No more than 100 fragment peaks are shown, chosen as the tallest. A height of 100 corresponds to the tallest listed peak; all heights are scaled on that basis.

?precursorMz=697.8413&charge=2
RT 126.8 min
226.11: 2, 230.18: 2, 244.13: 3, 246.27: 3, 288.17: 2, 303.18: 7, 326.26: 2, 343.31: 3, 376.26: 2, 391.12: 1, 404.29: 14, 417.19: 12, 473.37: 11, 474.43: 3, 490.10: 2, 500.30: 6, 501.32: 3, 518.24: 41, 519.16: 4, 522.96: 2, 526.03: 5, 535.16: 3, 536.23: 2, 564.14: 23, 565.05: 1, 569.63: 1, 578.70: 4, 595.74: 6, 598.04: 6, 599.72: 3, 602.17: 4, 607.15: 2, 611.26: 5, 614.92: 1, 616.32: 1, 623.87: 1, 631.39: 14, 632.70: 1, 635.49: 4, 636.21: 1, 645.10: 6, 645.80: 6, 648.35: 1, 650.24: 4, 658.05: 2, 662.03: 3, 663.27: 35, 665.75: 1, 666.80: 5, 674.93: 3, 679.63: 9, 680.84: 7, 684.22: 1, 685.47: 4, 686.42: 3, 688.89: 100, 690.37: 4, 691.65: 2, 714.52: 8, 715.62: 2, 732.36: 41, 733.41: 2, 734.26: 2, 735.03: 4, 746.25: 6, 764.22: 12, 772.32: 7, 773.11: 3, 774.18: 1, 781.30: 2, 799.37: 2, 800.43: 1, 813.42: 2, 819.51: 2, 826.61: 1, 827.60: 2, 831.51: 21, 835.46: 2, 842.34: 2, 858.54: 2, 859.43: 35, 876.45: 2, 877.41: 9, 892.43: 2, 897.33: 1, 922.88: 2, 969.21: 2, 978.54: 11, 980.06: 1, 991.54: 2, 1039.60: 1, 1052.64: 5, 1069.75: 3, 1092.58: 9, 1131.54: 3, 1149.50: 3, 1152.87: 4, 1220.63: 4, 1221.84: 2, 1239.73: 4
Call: [+42.0106]-MNEFVTLNTGAR
Confidence in the match: high
Close rivals: none
Elemental formula: C59H95N17O20S
Calculated monoisotopic mass: 1393.6660 Da
Share of listed intensity explained: 65%
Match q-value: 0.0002
Source protein: Aldose reductase A (PAPYR_6365, A0ABQ8UHV1)
Taxon: Paratrimastix pyriformis
Observed mass: 1393.668 Da
Residues the ladder does not order: M1-E3
Fragment assignments:
y2	246.27
y3	303.18
y4	404.29
b3	417.19
y5-H2O	500.30
y5	518.24
y5 13C	519.16
b4	564.14
b4 13C	565.05
y6	631.39
b5	663.27
parent-H2O(2+)	688.89
y7	732.36
y7 13C	733.41
b6-H2O	746.25
b6	764.22
y8-H2O	813.42
y8	831.51
b7-H2O	859.43
b7	877.41
y9	978.54
b9	1092.58
b10-H2O	1131.54
b10	1149.50
b11	1220.63

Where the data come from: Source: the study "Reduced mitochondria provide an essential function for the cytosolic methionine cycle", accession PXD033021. The sample under study is from Paratrimastix pyriformis. Experimental condition: material: cells; tmt channels: differential centrifugation subcellular fractions (LOPIT). Proteins were proteolysed with trypsin. MS/MS on Orbitrap Fusion, fragmentation by CID. Fragment tolerance: 0.5 m/z.